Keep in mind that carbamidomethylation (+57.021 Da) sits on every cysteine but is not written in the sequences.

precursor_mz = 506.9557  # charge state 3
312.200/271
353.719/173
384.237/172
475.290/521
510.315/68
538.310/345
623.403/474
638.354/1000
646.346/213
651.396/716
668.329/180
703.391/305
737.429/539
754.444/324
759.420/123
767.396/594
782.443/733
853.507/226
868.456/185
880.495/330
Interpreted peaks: 475.290 [y5], 638.354 [y6 +Y], 737.429 [y7 +V], 868.456 [y8 +M], 703.391 [y13^2], 384.237 [b3 +LNR], 538.310 [b5 +PG], 651.396 [b6 +I], 782.443 [b7 +M], 510.315 [a5], 623.403 [a6], 754.444 [a7]
Candidates:
* LNRPGIMVYGGTIK, 99%
Calculated monoisotopic mass: 1517.8388 Da; Share of listed intensity explained: 72%; Cleavages seen: 7 of 13; Precursor neutral mass: 1517.845 Da; Stretches of unproven order: N2-R3, P4-G5, G10-K14

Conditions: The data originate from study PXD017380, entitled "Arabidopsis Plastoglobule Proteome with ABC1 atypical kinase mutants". The material is from Arabidopsis thaliana. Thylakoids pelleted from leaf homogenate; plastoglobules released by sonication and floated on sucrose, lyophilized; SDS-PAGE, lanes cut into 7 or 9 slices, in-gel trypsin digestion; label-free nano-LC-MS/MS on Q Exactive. Recorded for this sample: strain: Col-0; time: 2.5 weeks growth; medium: soil, 16 hour photoperiod. Protease for the digest: trypsin. Acquisition instrument: Q Exactive.